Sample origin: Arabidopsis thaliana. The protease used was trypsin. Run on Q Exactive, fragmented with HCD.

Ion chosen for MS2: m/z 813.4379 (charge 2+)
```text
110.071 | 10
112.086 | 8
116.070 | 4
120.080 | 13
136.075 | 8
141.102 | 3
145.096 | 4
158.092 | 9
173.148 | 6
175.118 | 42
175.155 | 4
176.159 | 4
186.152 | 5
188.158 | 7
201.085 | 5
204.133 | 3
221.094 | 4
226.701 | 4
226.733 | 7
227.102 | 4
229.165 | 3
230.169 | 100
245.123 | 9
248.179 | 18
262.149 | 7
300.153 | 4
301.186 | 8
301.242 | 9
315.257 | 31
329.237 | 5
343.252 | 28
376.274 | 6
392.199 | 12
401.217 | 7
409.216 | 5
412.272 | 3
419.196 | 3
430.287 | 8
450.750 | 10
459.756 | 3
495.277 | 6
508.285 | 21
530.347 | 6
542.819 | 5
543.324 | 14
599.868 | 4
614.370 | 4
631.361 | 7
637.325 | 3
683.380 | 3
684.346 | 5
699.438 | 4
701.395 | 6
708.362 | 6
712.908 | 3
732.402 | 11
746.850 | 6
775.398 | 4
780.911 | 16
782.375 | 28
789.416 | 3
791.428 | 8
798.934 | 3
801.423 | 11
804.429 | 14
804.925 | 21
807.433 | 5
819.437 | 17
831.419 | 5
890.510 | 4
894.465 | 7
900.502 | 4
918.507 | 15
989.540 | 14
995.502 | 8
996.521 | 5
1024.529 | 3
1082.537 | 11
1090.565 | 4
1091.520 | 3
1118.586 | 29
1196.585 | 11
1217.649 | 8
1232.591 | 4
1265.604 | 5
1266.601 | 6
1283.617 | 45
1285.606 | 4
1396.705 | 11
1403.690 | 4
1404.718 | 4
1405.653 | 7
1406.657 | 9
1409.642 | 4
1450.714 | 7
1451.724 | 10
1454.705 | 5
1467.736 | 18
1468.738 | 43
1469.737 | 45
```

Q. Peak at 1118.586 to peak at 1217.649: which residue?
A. A difference of 99.063 is observed; it matches valine (V), residue mass 99.068.

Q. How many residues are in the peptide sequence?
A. Residue count: 13.

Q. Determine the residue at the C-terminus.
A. The residue is arginine (R).

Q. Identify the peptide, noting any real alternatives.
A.
#1 [TMT6plex]-ISNSTSVAEVFSR (99%)

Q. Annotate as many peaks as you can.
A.
| m/z | ion |
|---|---|
| 112.09 | immonium R-17 |
| 120.08 | immonium F |
| 158.09 | y1-17 |
| 175.12 | y1 |
| 201.09 | AE internal |
| 230.17 | intact tag |
| 245.12 | y2-17 |
| 262.15 | y2 |
| 300.15 | VAE internal |
| 315.26 | a1 |
| 343.25 | b1 |
| 409.22 | y3 |
| 412.27 | b2-18 |
| 430.29 | b2 |
| 508.29 | y4 |
| 631.36 | b4 |
| 637.33 | y5 |
| 708.36 | y6 |
| 732.40 | b5 |
| 789.42 | y7-18 |
| 801.42 | b6-18 |
| 804.43 | precursor-18^2 |
| 804.93 | precursor-17^2 |
| 807.43 | y7 |
| 819.44 | b6 |
| 890.51 | a7 |
| 894.47 | y8 |
| 900.50 | b7-18 |
| 918.51 | b7 |
| 989.54 | b8 |
| 995.50 | y9 |
| 996.52 | y9 iso1 |
| 1082.54 | y10 |
| 1118.59 | b9 |
| 1196.59 | y11 |
| 1217.65 | b10 |
| 1265.60 | y12-18 |
| 1266.60 | y12-17 |
| 1283.62 | y12 |

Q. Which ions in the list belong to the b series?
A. b1, b2, b4, b5, b6, b7, b8, b9 and b10.